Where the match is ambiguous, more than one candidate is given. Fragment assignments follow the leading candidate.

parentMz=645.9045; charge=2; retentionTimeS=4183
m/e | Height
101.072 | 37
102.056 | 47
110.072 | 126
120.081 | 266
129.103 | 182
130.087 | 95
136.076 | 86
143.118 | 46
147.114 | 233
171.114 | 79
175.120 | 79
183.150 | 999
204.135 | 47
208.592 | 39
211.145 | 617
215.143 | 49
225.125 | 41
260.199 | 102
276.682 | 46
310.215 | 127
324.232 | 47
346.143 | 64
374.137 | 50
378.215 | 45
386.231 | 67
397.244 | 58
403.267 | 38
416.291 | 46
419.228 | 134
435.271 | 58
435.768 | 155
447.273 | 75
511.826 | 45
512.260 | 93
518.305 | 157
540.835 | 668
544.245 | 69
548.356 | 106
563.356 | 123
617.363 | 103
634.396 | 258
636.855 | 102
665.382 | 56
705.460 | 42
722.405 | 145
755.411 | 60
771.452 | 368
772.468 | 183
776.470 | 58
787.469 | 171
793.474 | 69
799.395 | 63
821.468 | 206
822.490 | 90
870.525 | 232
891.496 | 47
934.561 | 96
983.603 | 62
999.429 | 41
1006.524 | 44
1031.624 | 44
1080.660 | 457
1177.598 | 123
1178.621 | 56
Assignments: y1+ = 147.114 | y2+ = 260.199 | y4+ = 416.291 | y5+ = 563.356 | y6+ = 634.396 | y7+ = 771.452 | y7++ = 386.231 | y8+ = 870.525 | y8++ = 435.768 | y9+ = 983.603 | y10+ = 1080.660 | y10++ = 540.835 | b2+ = 211.145 | b10+ = 1031.624 | y1-H2O+ = 129.103 | y1-NH3+ = 130.087 | y6-NH3+ = 617.363 | b4-H2O+ = 403.267 | a2+ = 183.150 | int(PLV) = 310.215 | int(LPL) = 324.232 | int(PLVH) = 447.273 | int(PLVHAF) = 665.382 | imm. H = 110.072 | imm. F = 120.081
Call: PLPLVHAFGVLK - 99%
Modified residues: none; Molecular formula: C64H103N15O13; Monoisotopic mass: 1289.7860 Da; Mass error: +6.6 ppm; From protein: Fumarate hydratase, mitochondrial (FUM1, P08417); Protein positions: 67-78; Neutral mass: 1289.794 Da; Specificity: one end was not made by the enzyme; Order not shown by the fragments: P1-L2, G9-V10

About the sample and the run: Material from Saccharomyces cerevisiae was analysed. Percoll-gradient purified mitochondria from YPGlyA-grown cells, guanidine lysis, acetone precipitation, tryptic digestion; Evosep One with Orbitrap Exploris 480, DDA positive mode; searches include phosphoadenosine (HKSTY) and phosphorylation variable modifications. Sample conditions: material: mitochondria; genotype: fmp40 deletion; method: Orbitrap Exploris 480, DDA positive mode. The digestion used trypsin. Peptides were fragmented with HCD.